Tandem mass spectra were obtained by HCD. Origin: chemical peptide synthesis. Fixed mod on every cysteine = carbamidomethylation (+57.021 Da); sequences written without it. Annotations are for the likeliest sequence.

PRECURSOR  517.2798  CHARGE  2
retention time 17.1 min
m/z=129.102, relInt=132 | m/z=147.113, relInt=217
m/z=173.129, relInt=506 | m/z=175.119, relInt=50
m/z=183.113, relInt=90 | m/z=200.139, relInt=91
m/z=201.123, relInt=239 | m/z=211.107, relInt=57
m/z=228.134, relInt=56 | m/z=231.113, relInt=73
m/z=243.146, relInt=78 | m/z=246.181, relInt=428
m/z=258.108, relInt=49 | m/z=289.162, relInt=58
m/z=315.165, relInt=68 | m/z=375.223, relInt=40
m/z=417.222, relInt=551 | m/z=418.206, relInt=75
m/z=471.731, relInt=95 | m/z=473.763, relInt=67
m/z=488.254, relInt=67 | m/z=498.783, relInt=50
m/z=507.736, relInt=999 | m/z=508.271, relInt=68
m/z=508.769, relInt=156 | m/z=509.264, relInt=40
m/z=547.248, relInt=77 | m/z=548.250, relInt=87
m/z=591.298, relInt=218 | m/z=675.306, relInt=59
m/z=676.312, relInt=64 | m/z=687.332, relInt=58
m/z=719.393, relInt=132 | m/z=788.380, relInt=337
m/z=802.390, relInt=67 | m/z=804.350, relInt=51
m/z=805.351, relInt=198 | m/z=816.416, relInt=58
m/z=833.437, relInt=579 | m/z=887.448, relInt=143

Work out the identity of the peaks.
m/z 129.102: y1-H2O
m/z 147.113: y1
m/z 173.129: a2
m/z 183.113: b2-H2O
m/z 200.139: internal IN-CO
m/z 201.123: b2
m/z 228.134: internal IN
m/z 243.146: internal NK
m/z 246.181: y2
m/z 315.165: b3
m/z 375.223: y3
m/z 417.222: y7 2+
m/z 473.763: y8 2+
m/z 508.271: p-H2O 2+
m/z 508.769: p-NH3 2+
m/z 591.298: y5
m/z 719.393: y6
m/z 788.380: b7
m/z 816.416: y7-NH3
m/z 833.437: y7
m/z 887.448: b8

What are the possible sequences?
SINKSEEVK [almost certain, 99%]